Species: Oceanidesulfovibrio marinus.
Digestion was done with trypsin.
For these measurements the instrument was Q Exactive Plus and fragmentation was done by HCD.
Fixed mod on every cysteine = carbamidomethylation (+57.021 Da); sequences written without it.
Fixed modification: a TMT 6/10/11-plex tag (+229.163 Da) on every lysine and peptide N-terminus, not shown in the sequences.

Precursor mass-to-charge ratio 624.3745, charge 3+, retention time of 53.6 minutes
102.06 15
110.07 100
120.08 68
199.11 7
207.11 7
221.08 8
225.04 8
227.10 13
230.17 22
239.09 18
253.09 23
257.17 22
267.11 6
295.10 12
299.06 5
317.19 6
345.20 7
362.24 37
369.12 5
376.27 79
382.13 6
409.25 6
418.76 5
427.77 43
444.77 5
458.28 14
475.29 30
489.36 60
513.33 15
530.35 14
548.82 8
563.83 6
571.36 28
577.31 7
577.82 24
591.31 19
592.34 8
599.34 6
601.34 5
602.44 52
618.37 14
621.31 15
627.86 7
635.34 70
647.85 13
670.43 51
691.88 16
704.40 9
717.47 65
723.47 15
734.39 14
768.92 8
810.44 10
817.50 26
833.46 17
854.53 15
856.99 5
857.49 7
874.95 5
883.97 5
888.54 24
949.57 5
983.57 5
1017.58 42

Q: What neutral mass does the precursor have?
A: Neutral mass = 3 × (m/z − 1.00728) = 1870.102 Da.

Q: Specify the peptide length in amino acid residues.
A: 12 residues in total.

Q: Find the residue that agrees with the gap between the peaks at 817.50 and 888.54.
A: Peak-to-peak difference 71.04; matches alanine (A), residue mass 71.04.

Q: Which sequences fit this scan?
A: {"DLIVFAEHDLLK": "99%"}

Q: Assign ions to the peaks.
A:
imm. H	110.07
y1+	376.27
b9++	635.34
imm. F	120.08
y4+	717.47
y2+	489.36
y3+	602.44
b4+	670.43
y5++	427.77
b7+	1017.58
b3+	571.36
b5+	817.50
b8++	577.82
b6+	888.54
internal-HD	253.09
intact tag	230.17
b10++	691.88
y5+	854.53
imm. E	102.06
parent-H2O+++	618.37
b2+	458.28
y8-H2O++	592.34
b1+	345.20
internal-EHD	382.13
internal-EH	267.11
y6+	983.57
y5-H2O++	418.76
y8++	601.34
Probable co-eluting peptide: FEDIVPNHLLETEVASFPEPLHK (5+), giving y2+ 513.33, b3+ 621.31, y4+ 723.47, b4+ 734.39, b5+ 833.46, y6+ 949.57